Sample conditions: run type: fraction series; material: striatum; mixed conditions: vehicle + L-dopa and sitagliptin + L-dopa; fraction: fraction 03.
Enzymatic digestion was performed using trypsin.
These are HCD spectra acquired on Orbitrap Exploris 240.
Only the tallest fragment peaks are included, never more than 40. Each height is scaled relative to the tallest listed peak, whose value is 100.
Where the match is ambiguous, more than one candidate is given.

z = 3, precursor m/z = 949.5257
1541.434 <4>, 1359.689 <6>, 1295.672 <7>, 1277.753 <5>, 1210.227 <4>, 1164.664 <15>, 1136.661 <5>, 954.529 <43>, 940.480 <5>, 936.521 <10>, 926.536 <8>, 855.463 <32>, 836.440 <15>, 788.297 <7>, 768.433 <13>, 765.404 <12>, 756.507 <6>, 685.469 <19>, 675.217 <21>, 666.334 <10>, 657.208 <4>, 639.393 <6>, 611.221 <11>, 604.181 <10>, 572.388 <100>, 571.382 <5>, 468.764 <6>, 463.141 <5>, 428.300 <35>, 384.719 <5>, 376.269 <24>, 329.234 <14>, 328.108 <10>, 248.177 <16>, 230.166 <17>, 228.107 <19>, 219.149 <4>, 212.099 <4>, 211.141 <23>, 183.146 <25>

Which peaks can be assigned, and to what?
y1 +K[TMT6plex] 376.269, y3 +PV 572.388, y4 +I 685.469, y5 +A 756.507, y10 1359.689, b1 +[TMT6plex]-V 329.234, b2 +V 428.300, b4 +PN 639.393, b5 +E 768.433, b6 +S 855.463, b7 +V 954.529, b9 +PI 1164.664, b10 +I 1277.753, b7-H2O 936.521, a7 926.536, int(PI-CO) 183.146, int(PI) 211.141, int(PN) 212.099, int(PDD) 328.108, int(DM[Oxidation]EA) 463.141, int(PDDM[Oxidation]E) 604.181, int(PDDM[Oxidation]EA) 675.217, cleaved tag 230.166

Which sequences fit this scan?
[TMT6plex]-VVPNESVPIIPIPDDM[Oxidation]EAIPVK[TMT6plex]
Estimated probability: 0.99

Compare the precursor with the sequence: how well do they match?
The error is -12.8 ppm relative to the theoretical m/z of 949.5378.

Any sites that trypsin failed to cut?
The peptide contains none.

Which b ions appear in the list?
b1, b2, b4, b5, b6, b7, b9 and b10.